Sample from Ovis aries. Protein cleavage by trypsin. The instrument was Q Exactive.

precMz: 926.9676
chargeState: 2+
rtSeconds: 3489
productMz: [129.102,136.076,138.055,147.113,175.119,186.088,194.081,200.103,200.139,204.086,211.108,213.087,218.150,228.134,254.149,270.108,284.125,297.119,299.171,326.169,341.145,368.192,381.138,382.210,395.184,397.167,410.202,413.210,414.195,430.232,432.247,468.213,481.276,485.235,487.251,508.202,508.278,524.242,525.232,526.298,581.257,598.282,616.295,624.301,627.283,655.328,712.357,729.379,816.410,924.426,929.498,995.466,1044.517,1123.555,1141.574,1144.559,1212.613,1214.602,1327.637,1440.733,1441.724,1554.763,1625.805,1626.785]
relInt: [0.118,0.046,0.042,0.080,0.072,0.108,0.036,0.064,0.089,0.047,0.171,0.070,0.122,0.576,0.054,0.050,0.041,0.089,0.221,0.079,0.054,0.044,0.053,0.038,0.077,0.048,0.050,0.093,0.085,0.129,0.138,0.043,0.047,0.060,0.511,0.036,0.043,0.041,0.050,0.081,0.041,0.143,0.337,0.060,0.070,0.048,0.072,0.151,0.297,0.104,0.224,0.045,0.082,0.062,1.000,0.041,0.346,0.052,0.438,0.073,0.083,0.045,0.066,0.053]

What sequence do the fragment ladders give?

The uncharged mass of the precursor at m/z 926.9676 (2+) is 1851.921 Da.

Stepping through the y ions from the C-terminus, beginning from water plus a proton (19.018):
y1 147.113: +128.095 = K
y2 218.150: +71.037 = A
y4 430.232: +212.082 = a gap, perhaps D + P
y5 487.251: +57.019 = G
y6 616.295: +129.044 = E
y7 729.379: +113.084 = L/I
y8 816.410: +87.031 = S
y9 929.498: +113.088 = L/I
y10 1044.517: +115.019 = D
y11 1141.574: +97.057 = P
y12 1212.613: +71.039 = A
y13 1327.637: +115.024 = D
y14 1440.733: +113.096 = L/I
y15 1554.763: +114.030 = N
y16 1625.805: +71.042 = A
Remainder from the last y ion to MH+: 227.12 = a gap, perhaps A + R, or L/I + N, or Q + V

The b series is read from the N-terminus and starts from a proton (1.007):
b2 228.134: +227.127 = a gap, perhaps A + R, or L/I + N, or Q + V
b3 299.171: +71.037 = A
b4 413.210: +114.039 = N
b5 526.298: +113.088 = L/I
b7 712.357: +186.059 = a gap, perhaps A + D, or E + G

Reading, N- to C-terminus: [gap 227.127]ANLDAPDLSLEG[gap 212.082]AK (unresolved stretches are given as masses). Each L may be isoleucine.

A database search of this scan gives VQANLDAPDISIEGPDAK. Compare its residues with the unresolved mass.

VQ accounts for the 227.127 gap (calc. 227.127).
PD accounts for the 212.082 gap (calc. 212.080).
Its calculated mass is 1851.921 Da, and the precursor gives 1851.921.

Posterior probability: 0.99
Matched peaks:
- 129.102: y1-H2O
- 147.113: y1
- 186.088: int. AN
- 200.103: int. QA
- 200.139: a2
- 211.108: b2-NH3
- 213.087: int. PD
- 218.150: y2
- 228.134: b2
- 270.108: int. GPD
- 284.125: int. DAP
- 299.171: b3
- 326.169: int. PDI
- 341.145: int. GPDA
- 413.210: b4
- 414.195: int. ANLD
- 430.232: y4
- 487.251: y5
- 526.298: b5
- 598.282: y6-H2O
- 616.295: y6
- 624.301: b6-NH3
- 655.328: int. PDISIE
- 712.357: b7
- 729.379: y7
- 816.410: y8
- 929.498: y9
- 1044.517: y10
- 1123.555: y11-H2O
- 1141.574: y11
- 1212.613: y12
- 1327.637: y13
- 1440.733: y14
- 1554.763: y15
- 1625.805: y16